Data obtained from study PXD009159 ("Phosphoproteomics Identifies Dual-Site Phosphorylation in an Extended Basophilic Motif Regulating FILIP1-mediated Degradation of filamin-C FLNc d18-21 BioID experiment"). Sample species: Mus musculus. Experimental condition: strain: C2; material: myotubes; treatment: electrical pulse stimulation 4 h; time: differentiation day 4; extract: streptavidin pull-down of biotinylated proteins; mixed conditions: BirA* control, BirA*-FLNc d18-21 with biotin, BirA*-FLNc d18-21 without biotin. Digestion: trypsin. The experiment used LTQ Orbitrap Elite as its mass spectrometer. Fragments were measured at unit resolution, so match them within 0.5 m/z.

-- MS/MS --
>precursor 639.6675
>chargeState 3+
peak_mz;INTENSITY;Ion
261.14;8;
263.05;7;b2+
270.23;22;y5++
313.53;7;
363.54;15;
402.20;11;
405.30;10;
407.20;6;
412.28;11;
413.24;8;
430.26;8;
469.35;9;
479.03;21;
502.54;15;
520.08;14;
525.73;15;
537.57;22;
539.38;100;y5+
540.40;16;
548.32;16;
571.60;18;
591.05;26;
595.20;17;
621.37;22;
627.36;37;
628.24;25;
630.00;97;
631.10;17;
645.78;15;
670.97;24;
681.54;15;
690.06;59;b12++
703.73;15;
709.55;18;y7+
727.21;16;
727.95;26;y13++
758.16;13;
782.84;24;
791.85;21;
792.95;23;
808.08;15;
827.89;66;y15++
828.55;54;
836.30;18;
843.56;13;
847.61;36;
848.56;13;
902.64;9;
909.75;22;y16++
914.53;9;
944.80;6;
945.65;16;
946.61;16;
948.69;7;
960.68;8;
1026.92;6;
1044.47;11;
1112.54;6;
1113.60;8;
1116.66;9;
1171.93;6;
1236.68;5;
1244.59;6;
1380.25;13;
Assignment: VYAEDPYK(+8.01)SFGLPSIGR(+10.01) - 70%
Measured neutral mass: 1915.981 Da